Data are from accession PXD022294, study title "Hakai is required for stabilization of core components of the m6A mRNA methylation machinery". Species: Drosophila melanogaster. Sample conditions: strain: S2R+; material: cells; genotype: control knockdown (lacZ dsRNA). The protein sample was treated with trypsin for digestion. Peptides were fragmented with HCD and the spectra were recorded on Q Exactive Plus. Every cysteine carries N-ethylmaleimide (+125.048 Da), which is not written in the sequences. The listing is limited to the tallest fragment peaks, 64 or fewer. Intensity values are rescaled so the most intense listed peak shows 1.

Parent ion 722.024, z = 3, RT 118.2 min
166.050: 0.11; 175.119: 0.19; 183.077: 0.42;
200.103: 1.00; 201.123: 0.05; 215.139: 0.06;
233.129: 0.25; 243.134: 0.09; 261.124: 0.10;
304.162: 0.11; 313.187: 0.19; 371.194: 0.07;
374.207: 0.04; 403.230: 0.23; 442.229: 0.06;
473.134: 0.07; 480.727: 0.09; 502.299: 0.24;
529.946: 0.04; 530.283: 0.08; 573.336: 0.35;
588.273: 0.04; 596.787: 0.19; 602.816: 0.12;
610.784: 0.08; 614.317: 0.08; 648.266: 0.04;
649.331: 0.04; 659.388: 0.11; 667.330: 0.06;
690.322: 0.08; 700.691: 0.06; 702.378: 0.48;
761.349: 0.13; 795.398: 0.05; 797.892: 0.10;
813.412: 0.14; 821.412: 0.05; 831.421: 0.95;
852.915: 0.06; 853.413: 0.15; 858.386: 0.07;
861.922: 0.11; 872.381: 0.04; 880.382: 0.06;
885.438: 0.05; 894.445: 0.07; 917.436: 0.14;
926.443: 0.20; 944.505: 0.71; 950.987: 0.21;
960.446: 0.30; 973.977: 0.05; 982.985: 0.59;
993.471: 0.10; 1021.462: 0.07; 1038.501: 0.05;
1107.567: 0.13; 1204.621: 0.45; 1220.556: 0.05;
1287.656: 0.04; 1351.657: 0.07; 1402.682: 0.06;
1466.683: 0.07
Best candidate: AQLEQKDM[+15.9949]PYLEEAVVER
Est. probability: 99%
Elemental formula: C93H150N24O33S | Theoretical neutral mass: 2163.0518 Da | Intensity explained: 86% | Bond coverage: 16 of 17 | Taxon: Drosophila melanogaster | Precursor neutral mass: 2163.050 Da
Labelled peaks:
175.119	y1
183.077	b2-NH3
200.103	b2
215.139	int(LE-CO)
233.129	int(PY-CO)
243.134	int(LE)
261.124	int(PY)
304.162	y2
313.187	b3
371.194	int(QLE)
374.207	int(PYL)
403.230	y3
442.229	b4
480.727	b8++
502.299	y4
573.336	y5
602.816	y10++
610.784	b10++
667.330	b11++
700.691	parent-CH4SO+++
702.378	y6
795.398	b7-H2O
797.892	y13++
813.412	b7
831.421	y7
852.915	y14-H2O++
853.413	y14-NH3++
861.922	y14++
894.445	y15-CH4SO++
917.436	y15-H2O++
926.443	y15++
944.505	y8
950.987	y16-CH4SO++
960.446	b8
973.977	y16-H2O++
982.985	y16++
1038.501	y17-NH3++
1107.567	y9
1204.621	y10
1220.556	b10
1287.656	y11-CH4SO
1351.657	y11
1402.682	y12-CH4SO
1466.683	y12